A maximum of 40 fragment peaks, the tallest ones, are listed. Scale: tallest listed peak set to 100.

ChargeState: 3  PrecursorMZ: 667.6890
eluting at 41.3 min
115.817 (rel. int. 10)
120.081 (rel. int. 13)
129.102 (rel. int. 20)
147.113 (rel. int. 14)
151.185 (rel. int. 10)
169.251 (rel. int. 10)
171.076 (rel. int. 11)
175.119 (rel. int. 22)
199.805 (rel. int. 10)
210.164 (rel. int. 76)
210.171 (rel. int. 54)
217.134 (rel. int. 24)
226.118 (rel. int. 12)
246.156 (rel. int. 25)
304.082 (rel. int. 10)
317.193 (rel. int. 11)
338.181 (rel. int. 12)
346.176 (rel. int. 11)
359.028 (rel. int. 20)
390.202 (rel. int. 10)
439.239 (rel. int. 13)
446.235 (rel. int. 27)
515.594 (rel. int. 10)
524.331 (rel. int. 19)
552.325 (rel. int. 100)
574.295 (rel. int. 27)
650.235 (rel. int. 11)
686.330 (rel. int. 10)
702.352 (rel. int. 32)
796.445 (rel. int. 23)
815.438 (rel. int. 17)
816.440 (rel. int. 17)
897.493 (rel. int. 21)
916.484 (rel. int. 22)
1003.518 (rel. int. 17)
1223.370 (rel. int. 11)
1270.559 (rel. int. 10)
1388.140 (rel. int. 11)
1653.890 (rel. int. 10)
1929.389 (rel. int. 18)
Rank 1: RNPALPFTTSTLQQEAAR
Conf.: high, 99%
Lower-ranked matches: n/a
Modifications: none
Formula: C86H141N27O28
Calculated monoisotopic mass: 2000.0439 Da
Mass error: +0.6 ppm
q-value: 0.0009
Species: Bacillus subtilis
Measured neutral mass: 2000.045 Da
Annotated peaks:
| m/z | ion |
|---|---|
| 175.119 | y1 |
| 246.156 | y2 |
| 317.193 | y3 |
| 446.235 | y4 |
| 574.295 | y5 |
| 702.352 | y6 |
| 815.438 | y7 |
| 916.484 | y8 |
| 1003.518 | y9 |
| 439.239 | b4 |
| 552.325 | b5 |
| 796.445 | b7 |
| 897.493 | b8 |
| 524.331 | a5 |
| 346.176 | internal PFT |
| 120.081 | Imm-F |
| 816.440 | y7 iso1 |

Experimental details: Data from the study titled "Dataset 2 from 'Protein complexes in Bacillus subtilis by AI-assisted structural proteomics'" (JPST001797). The sample is from Bacillus subtilis subsp. subtilis str. 168. Digest: trypsin. The measurements were made on Q Exactive HF.